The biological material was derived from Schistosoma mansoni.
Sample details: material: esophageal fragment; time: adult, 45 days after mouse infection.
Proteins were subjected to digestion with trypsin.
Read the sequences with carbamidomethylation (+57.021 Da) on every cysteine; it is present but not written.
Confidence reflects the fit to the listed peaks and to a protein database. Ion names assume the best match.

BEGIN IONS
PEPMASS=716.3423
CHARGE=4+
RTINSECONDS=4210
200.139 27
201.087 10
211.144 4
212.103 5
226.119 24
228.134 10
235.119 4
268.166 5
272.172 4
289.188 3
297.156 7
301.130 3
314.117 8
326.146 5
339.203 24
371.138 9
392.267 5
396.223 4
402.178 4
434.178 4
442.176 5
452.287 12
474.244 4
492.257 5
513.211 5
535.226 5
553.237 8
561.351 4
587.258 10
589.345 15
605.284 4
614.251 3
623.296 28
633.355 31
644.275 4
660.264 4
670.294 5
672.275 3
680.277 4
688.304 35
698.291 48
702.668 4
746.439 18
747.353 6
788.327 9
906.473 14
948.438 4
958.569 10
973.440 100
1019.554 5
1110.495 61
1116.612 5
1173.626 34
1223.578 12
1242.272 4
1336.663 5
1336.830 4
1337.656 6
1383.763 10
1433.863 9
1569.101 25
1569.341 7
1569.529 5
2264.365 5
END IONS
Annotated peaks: 272.172 is y2+; 747.353 is y6+; 973.440 is y8+; 1110.495 is y9+; 1223.578 is y10+; 1336.663 is y11+; 201.087 is b2+; 660.264 is b7+; 788.327 is b8+; 314.117 is b3-H2O+; 371.138 is b4-H2O+; 442.176 is b5-H2O+; 513.211 is b6-H2O+; 339.203 is internal PQL; 452.287 is internal PQLI; 589.345 is internal PQLIH; 1337.656 is y11+ M+1
Best candidate: EAMGAAEQWLDVPQLIHPEEMTNPR (confidence 90%)
Formula: C124H192N34O40S2
Calculated mass: 2861.3476 Da
Precursor error: -2.6 ppm
Share of listed intensity explained: 38%
Bonds covered: 9 of 24
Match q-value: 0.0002
Precursor neutral mass: 2861.340 Da
Probably co-isolated: HGPSLMPGGNPEAWPHIKPIFQAIAAK, charge 4, m/z 716.88; its peaks: 289.188 is y3+; 492.257 is b5+; 623.296 is b6+; 948.438 is b10+; 958.569 is y9+; 1433.863 is y13+